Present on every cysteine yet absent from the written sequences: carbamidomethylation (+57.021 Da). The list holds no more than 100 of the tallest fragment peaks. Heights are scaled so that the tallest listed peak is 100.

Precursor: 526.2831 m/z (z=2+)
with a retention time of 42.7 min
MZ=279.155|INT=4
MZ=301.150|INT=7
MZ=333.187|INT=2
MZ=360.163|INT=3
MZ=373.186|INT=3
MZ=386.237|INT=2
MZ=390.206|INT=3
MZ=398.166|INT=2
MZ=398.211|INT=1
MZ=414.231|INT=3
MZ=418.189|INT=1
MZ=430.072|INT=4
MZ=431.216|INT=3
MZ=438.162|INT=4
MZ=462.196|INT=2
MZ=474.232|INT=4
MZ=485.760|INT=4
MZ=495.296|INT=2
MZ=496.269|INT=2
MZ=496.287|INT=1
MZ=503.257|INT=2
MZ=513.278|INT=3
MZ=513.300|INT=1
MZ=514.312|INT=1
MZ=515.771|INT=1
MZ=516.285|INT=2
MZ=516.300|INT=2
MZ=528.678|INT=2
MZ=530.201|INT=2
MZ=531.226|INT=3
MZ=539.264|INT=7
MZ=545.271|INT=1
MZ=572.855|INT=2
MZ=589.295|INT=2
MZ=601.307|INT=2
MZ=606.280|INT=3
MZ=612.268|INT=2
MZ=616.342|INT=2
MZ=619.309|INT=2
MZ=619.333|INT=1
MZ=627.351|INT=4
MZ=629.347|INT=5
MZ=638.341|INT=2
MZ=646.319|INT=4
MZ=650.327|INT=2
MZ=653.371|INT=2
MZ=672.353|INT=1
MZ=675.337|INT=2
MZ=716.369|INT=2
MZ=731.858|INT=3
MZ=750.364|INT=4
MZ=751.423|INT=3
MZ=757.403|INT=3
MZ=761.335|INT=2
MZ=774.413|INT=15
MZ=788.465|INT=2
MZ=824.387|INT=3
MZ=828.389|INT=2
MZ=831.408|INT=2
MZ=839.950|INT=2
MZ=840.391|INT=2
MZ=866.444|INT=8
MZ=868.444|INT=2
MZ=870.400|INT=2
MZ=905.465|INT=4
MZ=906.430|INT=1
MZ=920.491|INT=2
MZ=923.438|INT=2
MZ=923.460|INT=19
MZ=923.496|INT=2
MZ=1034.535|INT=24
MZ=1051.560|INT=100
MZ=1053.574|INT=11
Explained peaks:
539.264 y(4)
638.341 y(5) +V
751.423 y(6) +L
866.444 y(7) +D
923.460 y(8) +G
301.150 b(3) +KGD
414.231 b(4) +L
513.300 b(5) +V
627.351 b(6) +N
774.413 b(7) +F
905.465 b(8) +M
906.430 y(8)-NH3
495.296 b(5)-H2O
496.269 b(5)-NH3
757.403 b(7)-NH3
386.237 a(4)
1051.560 p
Proposed sequence: KGDLVNFMK
Match probability: 0.99
Modifications: none | Molecular formula: C47H78N12O13S | Cleavages seen: 8 of 8 | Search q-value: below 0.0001 | Taxon: Flavobacterium johnsoniae | Neutral mass: 1050.552 Da | Order not fixed by the main ion series: none

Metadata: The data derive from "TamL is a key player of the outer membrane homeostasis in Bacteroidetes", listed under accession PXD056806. Organism of origin: Flavobacterium johnsoniae. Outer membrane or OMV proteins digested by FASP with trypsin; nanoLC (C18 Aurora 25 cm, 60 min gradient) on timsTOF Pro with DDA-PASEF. Experimental condition: medium: CYE medium. Proteolysis: trypsin. Tandem mass spectra were obtained on timsTOF Pro.